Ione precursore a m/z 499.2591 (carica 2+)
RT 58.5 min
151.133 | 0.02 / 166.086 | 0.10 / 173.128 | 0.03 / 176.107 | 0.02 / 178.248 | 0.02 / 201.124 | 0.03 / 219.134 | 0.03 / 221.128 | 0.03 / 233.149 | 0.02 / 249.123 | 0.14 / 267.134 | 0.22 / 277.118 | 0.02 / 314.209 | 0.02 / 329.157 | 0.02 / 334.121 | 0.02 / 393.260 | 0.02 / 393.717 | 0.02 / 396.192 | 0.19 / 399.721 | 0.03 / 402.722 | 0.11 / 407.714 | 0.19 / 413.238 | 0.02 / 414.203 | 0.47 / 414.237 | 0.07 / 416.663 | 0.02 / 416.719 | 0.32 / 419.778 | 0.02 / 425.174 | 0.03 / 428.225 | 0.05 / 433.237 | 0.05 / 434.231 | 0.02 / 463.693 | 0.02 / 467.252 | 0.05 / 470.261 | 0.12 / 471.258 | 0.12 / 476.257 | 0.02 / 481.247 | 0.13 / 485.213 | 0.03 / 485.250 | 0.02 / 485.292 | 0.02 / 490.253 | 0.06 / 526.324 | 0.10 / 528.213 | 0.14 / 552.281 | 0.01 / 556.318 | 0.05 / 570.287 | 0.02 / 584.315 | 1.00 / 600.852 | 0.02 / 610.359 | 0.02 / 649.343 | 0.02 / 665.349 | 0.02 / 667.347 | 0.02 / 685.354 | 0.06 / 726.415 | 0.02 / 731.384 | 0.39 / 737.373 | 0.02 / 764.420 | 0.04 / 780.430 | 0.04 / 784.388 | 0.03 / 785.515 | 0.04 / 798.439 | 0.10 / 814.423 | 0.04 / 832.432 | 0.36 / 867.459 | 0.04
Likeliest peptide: GRDVGVFTF (prob. 0.99)
Molecular formula: C46H68N12O13; Monoisotopic mass: 996.5029 Da; Precursor error: +0.8 ppm; Share of listed intensity explained: 67%; Bonds covered: 7 of 8; Source protein: F-box only protein 11 (FBXO11, Q86XK2); Measured neutral mass: 996.504 Da; Order taken from the database: G1-R2
What each peak is:
| m/z | ion |
|---|---|
| 584.315 | b6 |
| 414.203 | y3 |
| 731.384 | b7 |
| 832.432 | b8 |
| 416.719 | b8²⁺ |
| 267.134 | y2 |
| 407.714 | b8-H2O²⁺ |
| 396.192 | y3-H2O |
| 249.123 | y2-H2O |
| 166.086 | y1 |
| 490.253 | parent-H2O²⁺ |
| 428.225 | b4 |
| 556.318 | a6 |
| 814.423 | b8-H2O |
| 784.388 | y7 |
| 485.250 | b5 |
| 570.287 | y5 |
| 329.157 | b3 |
| 552.281 | y5-H2O |

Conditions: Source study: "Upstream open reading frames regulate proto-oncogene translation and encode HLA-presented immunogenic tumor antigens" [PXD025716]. Species: Homo sapiens. Sample conditions: material: CD34-enriched hematopoietic progenitor cells from mobilized blood; clinical group: benign (no hematological malignancy); extract: HLA class I peptides (W6/32 immunoaffinity); method: nano-LC-MS/MS, Orbitrap Fusion Lumos, CID, positive. The peptides under study were measured in the absence of a protease digestion step. MS2 fragmentation method: CID.